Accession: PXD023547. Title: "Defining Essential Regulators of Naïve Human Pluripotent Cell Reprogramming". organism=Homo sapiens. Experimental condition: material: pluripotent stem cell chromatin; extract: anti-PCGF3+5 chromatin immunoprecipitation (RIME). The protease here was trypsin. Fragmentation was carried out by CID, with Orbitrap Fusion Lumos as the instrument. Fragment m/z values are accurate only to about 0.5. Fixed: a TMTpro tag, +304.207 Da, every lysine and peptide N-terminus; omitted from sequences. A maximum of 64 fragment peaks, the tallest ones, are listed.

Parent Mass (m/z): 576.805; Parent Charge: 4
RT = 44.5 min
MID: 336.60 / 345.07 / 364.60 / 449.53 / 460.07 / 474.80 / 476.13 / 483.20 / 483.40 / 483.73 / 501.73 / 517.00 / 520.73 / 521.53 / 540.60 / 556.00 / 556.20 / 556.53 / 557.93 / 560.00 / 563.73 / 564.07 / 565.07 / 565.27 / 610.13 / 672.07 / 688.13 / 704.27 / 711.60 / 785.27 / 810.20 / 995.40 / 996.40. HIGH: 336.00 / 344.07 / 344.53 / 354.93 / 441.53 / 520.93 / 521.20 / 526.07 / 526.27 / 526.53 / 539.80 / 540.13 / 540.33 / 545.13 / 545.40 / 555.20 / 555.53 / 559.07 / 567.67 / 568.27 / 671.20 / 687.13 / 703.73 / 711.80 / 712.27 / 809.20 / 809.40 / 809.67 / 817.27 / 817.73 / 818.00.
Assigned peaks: none
Potential peptides: no peptide assigned